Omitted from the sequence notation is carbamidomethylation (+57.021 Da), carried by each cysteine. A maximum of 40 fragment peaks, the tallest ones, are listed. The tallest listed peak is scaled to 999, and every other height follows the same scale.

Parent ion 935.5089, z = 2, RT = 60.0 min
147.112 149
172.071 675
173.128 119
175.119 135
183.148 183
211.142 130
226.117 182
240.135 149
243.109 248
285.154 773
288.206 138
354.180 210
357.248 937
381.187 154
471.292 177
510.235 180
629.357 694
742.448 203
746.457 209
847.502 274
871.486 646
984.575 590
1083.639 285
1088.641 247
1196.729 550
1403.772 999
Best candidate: NGLNQM[Oxidation]IVIELGTNPLK, 0.99
Modified residues: oxidation on M6
Bond coverage: 11 of 16
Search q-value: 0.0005
From protein: Decorin (DCN, P07585)
Position in protein: 171-187
Measured neutral mass: 1869.003 Da
Termini: one end was not made by the enzyme
Explained peaks: 147.11 (y1) | 172.07 (b2) | 183.15 (internal-PL-CO) | 211.14 (internal-PL) | 243.11 (internal-NQ) | 285.15 (b3) | 357.25 (y3) | 381.19 (b4-H2O) | 471.29 (y4) | 510.24 (b5-NH3) | 629.36 (y6) | 742.45 (y7) | 871.49 (y8) | 984.58 (y9) | 1083.64 (y10) | 1196.73 (y11)

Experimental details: Species sampled: Homo sapiens. Recorded for this sample: material: skin, inner arm (sun-protected). Cleavage enzyme: trypsin. Spectrometer: LTQ Orbitrap Velos.